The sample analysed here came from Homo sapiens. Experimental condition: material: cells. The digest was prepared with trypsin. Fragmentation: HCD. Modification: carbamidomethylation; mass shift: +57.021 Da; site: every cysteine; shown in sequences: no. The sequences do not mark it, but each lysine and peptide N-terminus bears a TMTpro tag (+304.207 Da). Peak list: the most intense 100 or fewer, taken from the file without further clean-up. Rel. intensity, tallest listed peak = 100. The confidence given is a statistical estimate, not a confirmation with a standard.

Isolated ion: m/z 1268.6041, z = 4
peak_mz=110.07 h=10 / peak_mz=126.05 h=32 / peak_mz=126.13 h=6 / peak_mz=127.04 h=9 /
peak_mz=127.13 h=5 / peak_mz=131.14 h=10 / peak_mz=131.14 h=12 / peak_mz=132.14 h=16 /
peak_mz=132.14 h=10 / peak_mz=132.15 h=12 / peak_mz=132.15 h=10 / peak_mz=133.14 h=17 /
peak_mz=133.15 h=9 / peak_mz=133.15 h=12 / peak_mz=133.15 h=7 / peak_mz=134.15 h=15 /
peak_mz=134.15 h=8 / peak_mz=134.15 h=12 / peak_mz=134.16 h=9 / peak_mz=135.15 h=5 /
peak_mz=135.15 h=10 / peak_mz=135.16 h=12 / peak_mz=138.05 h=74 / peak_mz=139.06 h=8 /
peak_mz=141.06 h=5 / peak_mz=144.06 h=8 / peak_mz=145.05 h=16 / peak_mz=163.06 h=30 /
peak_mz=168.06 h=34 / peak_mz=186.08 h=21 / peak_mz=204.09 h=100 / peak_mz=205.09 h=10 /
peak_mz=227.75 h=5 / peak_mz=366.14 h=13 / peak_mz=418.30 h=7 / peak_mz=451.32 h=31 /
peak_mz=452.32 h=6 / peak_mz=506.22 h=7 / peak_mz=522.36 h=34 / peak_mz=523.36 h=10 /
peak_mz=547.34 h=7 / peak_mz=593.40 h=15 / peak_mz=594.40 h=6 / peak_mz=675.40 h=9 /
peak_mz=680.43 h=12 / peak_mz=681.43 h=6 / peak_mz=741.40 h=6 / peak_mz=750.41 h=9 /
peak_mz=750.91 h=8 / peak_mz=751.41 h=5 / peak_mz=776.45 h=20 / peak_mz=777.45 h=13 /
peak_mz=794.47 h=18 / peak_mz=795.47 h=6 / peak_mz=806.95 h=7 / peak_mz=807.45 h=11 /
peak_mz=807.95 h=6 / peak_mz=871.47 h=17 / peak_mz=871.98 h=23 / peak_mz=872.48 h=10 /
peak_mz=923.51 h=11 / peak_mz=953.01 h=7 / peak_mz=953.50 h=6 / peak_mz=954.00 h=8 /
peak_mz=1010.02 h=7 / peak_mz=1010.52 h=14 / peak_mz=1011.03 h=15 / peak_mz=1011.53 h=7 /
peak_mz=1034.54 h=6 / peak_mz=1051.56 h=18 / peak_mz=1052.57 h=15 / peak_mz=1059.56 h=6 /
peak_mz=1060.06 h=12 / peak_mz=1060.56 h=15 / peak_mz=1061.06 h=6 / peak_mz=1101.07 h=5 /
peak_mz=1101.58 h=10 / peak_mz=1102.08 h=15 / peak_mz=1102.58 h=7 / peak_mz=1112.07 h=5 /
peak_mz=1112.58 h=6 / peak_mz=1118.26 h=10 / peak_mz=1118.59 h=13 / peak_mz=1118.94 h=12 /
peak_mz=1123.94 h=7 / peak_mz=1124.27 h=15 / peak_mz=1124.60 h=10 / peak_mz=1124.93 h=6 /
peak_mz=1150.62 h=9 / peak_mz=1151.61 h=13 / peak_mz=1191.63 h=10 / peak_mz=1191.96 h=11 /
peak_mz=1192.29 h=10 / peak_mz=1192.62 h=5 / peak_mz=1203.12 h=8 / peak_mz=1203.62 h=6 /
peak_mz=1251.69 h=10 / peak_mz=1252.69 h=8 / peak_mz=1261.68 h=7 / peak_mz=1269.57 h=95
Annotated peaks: no assignments
Possible identities: not identified
Observed mass: 5070.387 Da